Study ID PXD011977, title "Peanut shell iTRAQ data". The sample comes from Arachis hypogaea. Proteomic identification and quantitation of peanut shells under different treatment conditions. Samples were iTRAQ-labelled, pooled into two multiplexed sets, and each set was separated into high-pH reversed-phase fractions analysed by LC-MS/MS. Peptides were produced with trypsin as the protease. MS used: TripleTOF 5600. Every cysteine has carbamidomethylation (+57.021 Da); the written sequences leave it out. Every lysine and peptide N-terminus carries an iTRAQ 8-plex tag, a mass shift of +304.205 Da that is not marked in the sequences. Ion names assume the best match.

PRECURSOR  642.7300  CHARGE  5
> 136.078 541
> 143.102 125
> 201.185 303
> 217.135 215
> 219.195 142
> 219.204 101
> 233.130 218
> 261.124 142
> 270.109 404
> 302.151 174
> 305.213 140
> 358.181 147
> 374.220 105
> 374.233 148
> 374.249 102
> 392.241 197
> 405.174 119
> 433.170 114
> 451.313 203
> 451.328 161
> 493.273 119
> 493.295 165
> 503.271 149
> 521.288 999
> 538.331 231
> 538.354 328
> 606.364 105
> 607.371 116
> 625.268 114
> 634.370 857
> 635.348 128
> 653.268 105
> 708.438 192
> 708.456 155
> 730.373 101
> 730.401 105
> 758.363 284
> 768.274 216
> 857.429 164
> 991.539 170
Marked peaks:
y1 +K 451.313
y2 +S 538.354
y4 +GL 708.456
b1 +S 392.241
b2 +E 521.288
b3 +I 634.370
b6 +PPY 991.539
y9-H2O^2 635.348
b2-H2O 503.271
a2 493.295
int(PY-CO) 233.130
int(PY) 261.124
int(PGD) 270.109
int(PFG) 302.151
int(PGDY) 433.170
Imm-Y 136.078
whole tag 305.213
Leading candidate: SEIPPYLTGEVPGDYGYDPFGLSK
Confidence: 0.90
Monoisotopic mass: 3208.6430 Da
Precursor mass error: -9.1 ppm
Share of listed intensity explained: 59%
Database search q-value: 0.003
Residues the ladder does not order: P4-Y6, L7-F20, G21-L22